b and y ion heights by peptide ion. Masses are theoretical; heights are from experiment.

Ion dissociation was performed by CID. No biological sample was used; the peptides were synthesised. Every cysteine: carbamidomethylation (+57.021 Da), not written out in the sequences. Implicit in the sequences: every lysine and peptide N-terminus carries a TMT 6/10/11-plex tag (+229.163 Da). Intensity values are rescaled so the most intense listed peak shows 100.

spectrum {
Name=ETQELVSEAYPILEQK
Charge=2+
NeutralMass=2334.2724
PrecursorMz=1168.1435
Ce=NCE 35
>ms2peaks
956.598 = 100 (y6)
929.514 = 56 (b6)
1406.773 = 56 (y10)
1379.689 = 51 (b10)
830.446 = 48 (b5)
1216.626 = 45 (b9)
1119.661 = 37 (y7)
717.362 = 35 (b4)
1145.589 = 28 (b8)
1190.698 = 28 (y8)
1505.841 = 19 (y11)
746.461 = 16 (y4)
1016.546 = 15 (b7)
633.377 = 13 (y3)
1319.741 = 13 (y9)
504.334 = 12 (y2)
588.319 = 11 (b3)
1618.925 = 10 (y12)
376.276 = 6 (y1)
1747.968 = 5 (y13)
460.260 = 4 (b2)
938.517 = 4 (y14(2+))
1589.826 = 4 (b12)
1702.910 = 4 (b13)
1831.953 = 4 (b14)
359.213 = 3 (b1)
859.545 = 3 (y5)
1960.011 = 3 (b15)
1977.074 = 3 (y15)
989.041 = 2 (y15(2+))
1476.742 = 1 (b11)
1876.026 = 1 (y14)
}

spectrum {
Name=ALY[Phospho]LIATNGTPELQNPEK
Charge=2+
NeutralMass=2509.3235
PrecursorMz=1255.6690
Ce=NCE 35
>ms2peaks
1183.652 = 100 (y8)
1341.721 = 96 (y10)
883.489 = 49 (b5)
954.526 = 40 (b6)
602.371 = 33 (y3)
716.414 = 29 (y4)
770.405 = 24 (b4)
1169.617 = 24 (b8)
957.557 = 22 (y6)
1627.849 = 18 (y13)
844.473 = 17 (y5)
1455.764 = 16 (y11)
1556.812 = 16 (y12)
1284.700 = 15 (y9)
376.276 = 14 (y1)
657.321 = 14 (b3)
1055.574 = 9 (b7)
1226.638 = 9 (b9)
1794.924 = 7 (b14)
414.291 = 6 (b2)
1105.569 = 6 (y17(2+))
1666.865 = 6 (b13)
1908.967 = 6 (b15)
1086.599 = 5 (y7)
1327.686 = 5 (b10)
1553.781 = 5 (b12)
1740.933 = 5 (y14)
505.318 = 4 (y2)
1049.027 = 4 (y16(2+))
927.512 = 3 (y15(2+))
671.364 = 2 (y10(2+))
814.428 = 2 (y13(2+))
870.970 = 2 (y14(2+))
1424.739 = 2 (b11)
1854.017 = 2 (y15)
728.386 = 1 (y11(2+))
}

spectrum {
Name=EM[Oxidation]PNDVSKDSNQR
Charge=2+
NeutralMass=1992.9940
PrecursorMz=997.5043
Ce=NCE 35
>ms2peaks
1162.638 = 100 (y8)
504.252 = 75 (y4)
832.371 = 46 (b5)
1490.756 = 29 (b9)
818.402 = 15 (y12(2+))
1488.760 = 15 (y11)
359.213 = 11 (b1)
744.884 = 11 (y11(2+))
1063.569 = 11 (y7)
506.248 = 6 (b2)
581.823 = 6 (y8(2+))
619.279 = 6 (y5)
910.448 = 6 (b12(2+))
976.537 = 6 (y6)
931.439 = 5 (b6)
1277.665 = 5 (y9)
745.882 = 2 (b9(2+))
1375.729 = 2 (b8)
1635.796 = 2 (y12)
1819.890 = 2 (b12)
417.220 = 1 (y3)
696.357 = 1 (y10(2+))
717.344 = 1 (b4)
}

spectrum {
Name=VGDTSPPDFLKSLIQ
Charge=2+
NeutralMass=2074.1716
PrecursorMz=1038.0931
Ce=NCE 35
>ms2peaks
965.059 = 100 (b14(2+))
908.516 = 56 (b13(2+))
998.499 = 41 (b8)
501.287 = 36 (b3)
689.367 = 23 (b5)
808.458 = 23 (b11(2+))
851.974 = 22 (b12(2+))
1077.687 = 21 (y7)
1386.819 = 19 (y10)
1574.899 = 16 (y12)
930.619 = 10 (y6)
602.335 = 7 (b4)
817.534 = 7 (y5)
645.387 = 4 (y9(2+))
786.419 = 4 (b6)
1258.652 = 4 (b10)
1473.851 = 4 (y11)
693.913 = 3 (y10(2+))
1145.568 = 3 (b9)
1289.767 = 3 (y9)
1746.948 = 3 (y14)
329.239 = 2 (b1)
386.260 = 2 (b2)
737.429 = 2 (y11(2+))
845.467 = 2 (y13(2+))
873.977 = 2 (y14(2+))
883.472 = 2 (b7)
1192.714 = 2 (y8)
}

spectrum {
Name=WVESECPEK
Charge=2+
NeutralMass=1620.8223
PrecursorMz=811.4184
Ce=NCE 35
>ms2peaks
978.476 = 100 (y6)
602.371 = 94 (y3)
762.402 = 86 (y4)
644.361 = 83 (b3)
1206.587 = 81 (y8)
1107.519 = 78 (y7)
860.435 = 66 (b5)
416.250 = 65 (b1)
1020.466 = 60 (b6)
376.276 = 55 (y1)
515.318 = 51 (b2)
1246.561 = 34 (b8)
731.393 = 32 (b4)
891.444 = 21 (y5)
603.797 = 19 (y8(2+))
505.318 = 6 (y2)
1117.519 = 2 (b7)
}

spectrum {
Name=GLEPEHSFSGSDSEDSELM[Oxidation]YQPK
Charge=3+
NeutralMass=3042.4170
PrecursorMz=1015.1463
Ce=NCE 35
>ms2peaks
1286.055 = 100 (b21(2+))
473.328 = 66 (y2)
1066.977 = 59 (b18(2+))
902.397 = 43 (b15(2+))
1140.494 = 43 (b19(2+))
1222.026 = 29 (b20(2+))
736.846 = 26 (b12(2+))
764.450 = 24 (y4)
911.486 = 20 (y5)
979.505 = 17 (b7)
1240.645 = 16 (y8)
892.473 = 14 (b6)
529.318 = 13 (b3)
755.414 = 12 (b5)
601.387 = 11 (y3)
844.884 = 11 (b14(2+))
376.276 = 9 (y1)
945.913 = 8 (b16(2+))
1126.573 = 8 (b8)
1258.060 = 8 (y20(2+))
1213.605 = 7 (b9)
490.256 = 6 (b7(2+))
1024.570 = 6 (y6)
1153.612 = 6 (y7)
1472.686 = 6 (b12)
1571.746 = 6 (y11)
635.817 = 4 (b10(2+))
780.362 = 4 (b13(2+))
1145.013 = 4 (y18(2+))
1355.671 = 4 (y9)
400.276 = 3 (b2)
607.306 = 3 (b9(2+))
679.333 = 3 (b11(2+))
786.377 = 3 (y11(2+))
915.917 = 3 (y14(2+))
1076.483 = 3 (y17(2+))
1270.627 = 3 (b10)
1357.659 = 3 (b11)
1688.760 = 3 (b14)
446.740 = 2 (b6(2+))
563.790 = 2 (b8(2+))
626.371 = 2 (b4)
843.890 = 2 (y12(2+))
887.406 = 2 (y13(2+))
959.433 = 2 (y15(2+))
1334.582 = 2 (b22(2+))
1686.773 = 2 (y12)
1773.805 = 2 (y13)
1803.787 = 2 (b15)
456.247 = 1 (y5(2+))
678.339 = 1 (y9(2+))
742.861 = 1 (y10(2+))
1322.582 = 1 (y21(2+))
1484.714 = 1 (y10)
}

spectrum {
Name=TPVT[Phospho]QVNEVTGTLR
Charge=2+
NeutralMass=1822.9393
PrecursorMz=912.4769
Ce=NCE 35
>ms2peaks
1116.601 = 100 (y10)
889.474 = 86 (y8)
1493.736 = 48 (y13)
331.218 = 47 (b1)
698.845 = 44 (y12(2+))
1396.683 = 43 (y12)
646.388 = 30 (y6)
1178.566 = 26 (b8)
988.542 = 20 (y9)
547.320 = 17 (y5)
775.431 = 17 (y7)
747.372 = 16 (y13(2+))
527.339 = 15 (b3)
836.412 = 13 (b5)
558.804 = 11 (y10(2+))
935.480 = 9 (b6)
1649.835 = 9 (b13)
446.272 = 8 (y4)
1049.523 = 8 (b7)
1277.634 = 8 (b9)
1378.682 = 7 (b10)
708.353 = 5 (b4)
1297.615 = 5 (y11)
389.251 = 4 (y3)
388.219 = 2 (y7(2+))
428.271 = 2 (b2)
649.311 = 2 (y11(2+))
1435.703 = 2 (b11)
1536.751 = 2 (b12)
445.241 = 1 (y8(2+))
494.775 = 1 (y9(2+))
}

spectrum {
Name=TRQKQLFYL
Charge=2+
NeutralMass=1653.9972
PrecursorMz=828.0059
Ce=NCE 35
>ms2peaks
762.459 = 100 (b8(2+))
680.927 = 85 (b7(2+))
487.319 = 38 (b2)
607.393 = 38 (b6(2+))
550.851 = 22 (b5(2+))
584.850 = 6 (y7(2+))
486.821 = 4 (b4(2+))
1040.634 = 4 (y6)
1168.693 = 4 (y7)
615.378 = 3 (b3)
662.901 = 3 (y8(2+))
972.635 = 3 (b4)
1100.694 = 3 (b5)
1213.778 = 3 (b6)
1360.847 = 3 (b7)
683.376 = 2 (y5)
1324.794 = 2 (y8)
295.165 = 1 (y2)
331.218 = 1 (b1)
}

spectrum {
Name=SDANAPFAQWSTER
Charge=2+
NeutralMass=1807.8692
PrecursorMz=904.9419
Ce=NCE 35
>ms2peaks
1121.537 = 100 (y9)
1377.655 = 79 (y12)
432.229 = 56 (b2)
688.346 = 56 (b5)
617.309 = 48 (b4)
1192.575 = 29 (y10)
1131.563 = 27 (b9)
1306.617 = 20 (y11)
1003.505 = 17 (b8)
1634.765 = 17 (b13)
1317.642 = 13 (b10)
503.266 = 11 (b3)
678.321 = 11 (y5)
877.416 = 11 (y7)
932.468 = 11 (b7)
1492.682 = 11 (y13)
689.331 = 9 (y12(2+))
806.379 = 9 (y6)
492.241 = 7 (y4)
317.202 = 6 (b1)
1024.485 = 5 (y8)
1404.675 = 5 (b11)
785.399 = 3 (b6)
1505.722 = 2 (b12)
405.209 = 1 (y3)
}